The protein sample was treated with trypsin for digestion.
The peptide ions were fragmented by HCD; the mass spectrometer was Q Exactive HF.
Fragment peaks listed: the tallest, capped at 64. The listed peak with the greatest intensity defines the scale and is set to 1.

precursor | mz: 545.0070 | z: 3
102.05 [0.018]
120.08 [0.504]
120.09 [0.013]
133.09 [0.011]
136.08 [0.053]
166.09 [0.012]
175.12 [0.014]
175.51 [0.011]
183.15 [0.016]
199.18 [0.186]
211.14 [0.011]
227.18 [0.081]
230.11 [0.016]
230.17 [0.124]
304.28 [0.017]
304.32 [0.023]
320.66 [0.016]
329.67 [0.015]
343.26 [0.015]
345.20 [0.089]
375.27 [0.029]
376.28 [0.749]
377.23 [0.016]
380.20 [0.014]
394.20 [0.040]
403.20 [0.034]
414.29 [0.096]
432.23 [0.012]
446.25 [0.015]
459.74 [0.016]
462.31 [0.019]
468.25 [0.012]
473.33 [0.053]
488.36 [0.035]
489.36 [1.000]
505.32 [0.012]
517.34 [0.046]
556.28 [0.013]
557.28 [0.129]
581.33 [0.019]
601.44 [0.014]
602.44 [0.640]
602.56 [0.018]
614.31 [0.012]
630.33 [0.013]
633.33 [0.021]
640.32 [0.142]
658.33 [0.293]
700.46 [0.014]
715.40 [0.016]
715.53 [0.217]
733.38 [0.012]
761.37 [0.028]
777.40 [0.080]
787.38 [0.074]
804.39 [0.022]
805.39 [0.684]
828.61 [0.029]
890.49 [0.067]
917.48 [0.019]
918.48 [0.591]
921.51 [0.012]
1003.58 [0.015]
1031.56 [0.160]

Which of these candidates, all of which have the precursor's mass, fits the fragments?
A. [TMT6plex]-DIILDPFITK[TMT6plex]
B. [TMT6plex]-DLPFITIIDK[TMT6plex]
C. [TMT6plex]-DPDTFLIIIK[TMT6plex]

Result: C, [TMT6plex]-DPDTFLIIIK[TMT6plex]. The b and y ions that match come to 2 for A, 2 for B and 11 for C.

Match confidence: 0.99
Peak labels: [(120.08, "imm. F"), (199.18, "internal LI-CO"), (227.18, "internal LI"), (230.17, "intact tag"), (345.20, "b1"), (376.28, "y1"), (489.36, "y2"), (557.28, "b3"), (602.44, "y3"), (630.33, "a4"), (640.32, "b4-H2O"), (658.33, "b4"), (715.53, "y4"), (777.40, "a5"), (787.38, "b5-H2O"), (805.39, "b5"), (828.61, "y5"), (890.49, "a6"), (918.48, "b6"), (1031.56, "b7")]